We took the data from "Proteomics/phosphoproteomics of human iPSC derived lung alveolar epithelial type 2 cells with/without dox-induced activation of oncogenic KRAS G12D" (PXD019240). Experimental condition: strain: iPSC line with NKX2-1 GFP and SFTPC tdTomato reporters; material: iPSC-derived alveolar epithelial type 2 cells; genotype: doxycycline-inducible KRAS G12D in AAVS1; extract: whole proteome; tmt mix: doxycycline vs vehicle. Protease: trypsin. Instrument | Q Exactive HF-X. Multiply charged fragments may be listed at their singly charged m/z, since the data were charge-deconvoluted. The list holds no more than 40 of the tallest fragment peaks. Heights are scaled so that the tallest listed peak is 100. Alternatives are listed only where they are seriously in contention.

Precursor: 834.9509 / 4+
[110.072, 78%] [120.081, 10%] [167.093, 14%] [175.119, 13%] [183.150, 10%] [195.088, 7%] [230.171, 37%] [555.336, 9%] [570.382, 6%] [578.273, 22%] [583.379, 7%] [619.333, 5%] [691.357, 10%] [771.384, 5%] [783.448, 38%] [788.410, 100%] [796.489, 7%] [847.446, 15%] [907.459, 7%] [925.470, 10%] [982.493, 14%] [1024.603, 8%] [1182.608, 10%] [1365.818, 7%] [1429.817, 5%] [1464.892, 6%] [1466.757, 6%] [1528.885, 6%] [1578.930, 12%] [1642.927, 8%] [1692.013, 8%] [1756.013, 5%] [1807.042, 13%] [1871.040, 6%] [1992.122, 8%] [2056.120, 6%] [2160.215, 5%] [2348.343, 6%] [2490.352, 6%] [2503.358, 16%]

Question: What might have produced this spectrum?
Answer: (tmt)-M(ox)LEIDPQK(tmt)VNIN(deam)GGAVSLGHPIGMSGAR 0.98

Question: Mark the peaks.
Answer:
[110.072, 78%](H immonium) [120.081, 10%](?) [167.093, 14%](internal GH-CO) [175.119, 13%](y1+) [183.150, 10%](?) [195.088, 7%](internal GH) [230.171, 37%](whole tag) [555.336, 9%](b3-CH4SO+) [570.382, 6%](?) [578.273, 22%](y6+) [583.379, 7%](internal PQK(tmt)) [619.333, 5%](b3+) [691.357, 10%](y7+) [771.384, 5%](y8-NH3+) [783.448, 38%](b5-CH4SO+) [788.410, 100%](y8+) [796.489, 7%](internal PQK(tmt)VN) [847.446, 15%](b5+) [907.459, 7%](y9-H2O+) [925.470, 10%](y9+) [982.493, 14%](y10+) [1024.603, 8%](?) [1182.608, 10%](y12+) [1365.818, 7%](b8-CH4SO+) [1429.817, 5%](b8+) [1464.892, 6%](b9-CH4SO+) [1466.757, 6%](y16+) [1528.885, 6%](b9+) [1578.930, 12%](b10-CH4SO+) [1642.927, 8%](b10+) [1692.013, 8%](b11-CH4SO+) [1756.013, 5%](b11+) [1807.042, 13%](b12-CH4SO+) [1871.040, 6%](b12+) [1992.122, 8%](b15-CH4SO+) [2056.120, 6%](b15+) [2160.215, 5%](?) [2348.343, 6%](b19-CH4SO+) [2490.352, 6%](y23+) [2503.358, 16%](?)

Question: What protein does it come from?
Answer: Acetyl-CoA acetyltransferase, mitochondrial (ACAT1, P24752), residues 366 to 393.

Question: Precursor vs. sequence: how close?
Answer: The m/z calculates to 834.9507, so the error is +0.3 ppm.

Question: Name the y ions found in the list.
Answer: y1, y6, y7, y8, y9, y10, y12, y16 and y23.